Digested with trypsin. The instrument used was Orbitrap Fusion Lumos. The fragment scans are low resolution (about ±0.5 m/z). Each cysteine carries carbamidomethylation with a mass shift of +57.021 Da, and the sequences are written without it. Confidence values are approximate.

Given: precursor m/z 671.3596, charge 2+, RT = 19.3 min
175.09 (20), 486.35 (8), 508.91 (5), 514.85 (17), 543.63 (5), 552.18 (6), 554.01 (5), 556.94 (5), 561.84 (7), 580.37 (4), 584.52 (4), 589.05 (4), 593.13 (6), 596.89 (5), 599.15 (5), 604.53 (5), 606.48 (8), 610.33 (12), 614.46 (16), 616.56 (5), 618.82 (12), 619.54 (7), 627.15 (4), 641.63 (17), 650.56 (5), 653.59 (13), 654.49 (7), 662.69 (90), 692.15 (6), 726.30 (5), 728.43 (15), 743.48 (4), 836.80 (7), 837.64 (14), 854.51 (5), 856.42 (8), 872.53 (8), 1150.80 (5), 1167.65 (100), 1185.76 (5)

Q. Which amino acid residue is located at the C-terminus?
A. Residue: arginine (R).

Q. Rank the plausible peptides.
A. IAEREEKPVDR
Match probability: 99%

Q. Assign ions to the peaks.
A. y1 at 175.09, y4 at 486.35, y8++ at 514.85, y5 at 614.46, precursor-H2O++ at 662.69, b6 at 728.43, y6 at 743.48, y7-H2O at 854.51, b7 at 856.42, y7 at 872.53, b10 at 1167.65

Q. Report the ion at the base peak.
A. m/z 1167.65 corresponds to b10, i.e. the first 10 residues (IAEREEKPVD), charge 1+.

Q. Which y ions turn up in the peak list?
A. y1, y4, y5, y6, y7 and y8.